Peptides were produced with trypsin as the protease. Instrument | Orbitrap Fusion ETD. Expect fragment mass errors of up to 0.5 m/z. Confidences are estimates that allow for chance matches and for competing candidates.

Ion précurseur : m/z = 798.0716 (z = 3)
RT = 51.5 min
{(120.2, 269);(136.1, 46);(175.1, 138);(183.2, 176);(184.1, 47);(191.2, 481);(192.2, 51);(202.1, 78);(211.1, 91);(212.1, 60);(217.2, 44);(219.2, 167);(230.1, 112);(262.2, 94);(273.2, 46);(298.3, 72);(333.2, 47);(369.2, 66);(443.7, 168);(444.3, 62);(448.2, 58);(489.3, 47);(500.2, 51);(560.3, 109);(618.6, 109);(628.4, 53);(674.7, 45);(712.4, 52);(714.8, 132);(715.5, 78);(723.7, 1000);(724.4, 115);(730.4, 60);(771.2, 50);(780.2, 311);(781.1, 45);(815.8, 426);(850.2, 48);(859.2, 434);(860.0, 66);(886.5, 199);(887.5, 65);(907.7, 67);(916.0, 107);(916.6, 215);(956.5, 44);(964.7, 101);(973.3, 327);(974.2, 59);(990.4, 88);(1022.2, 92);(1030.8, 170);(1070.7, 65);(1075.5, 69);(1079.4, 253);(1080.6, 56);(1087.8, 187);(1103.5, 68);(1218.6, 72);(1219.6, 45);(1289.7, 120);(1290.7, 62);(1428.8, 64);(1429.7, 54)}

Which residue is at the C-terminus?
Residue: arginine (R).

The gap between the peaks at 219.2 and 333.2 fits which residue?
Delta = 114.0; match: asparagine (N) (residue mass 114.0).

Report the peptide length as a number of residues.
It has 21 residues.

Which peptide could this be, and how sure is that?
AFNDNNSALPISFDQILNSRR
How sure: secure
Also possible: nothing close

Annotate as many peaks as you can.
{"immonium F": 120.2, "y1": 175.1, "a2": 191.2, "b2": 219.2, "b3": 333.2, "y7^2": 443.7, "b4": 448.2, "y10^2": 618.6, "y5-NH3": 628.4, "y12-H2O^2 or y12-NH3^2": 714.8, "y12^2": 723.7, "y13^2": 780.2, "y14^2": 815.8, "y15^2": 859.2, "y7": 886.5, "y7 iso1": 887.5, "y16^2": 916.0, "y17^2": 973.3, "y18^2": 1030.8, "y19^2": 1087.8, "y10-NH3": 1218.6, "y10-NH3 iso1": 1219.6, "y12-NH3": 1428.8, "y12-NH3 iso1": 1429.7}

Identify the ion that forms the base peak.
The peak at m/z 723.7 is y12^2: the last 12 residues (PISFDQILNSRR), charge 2+.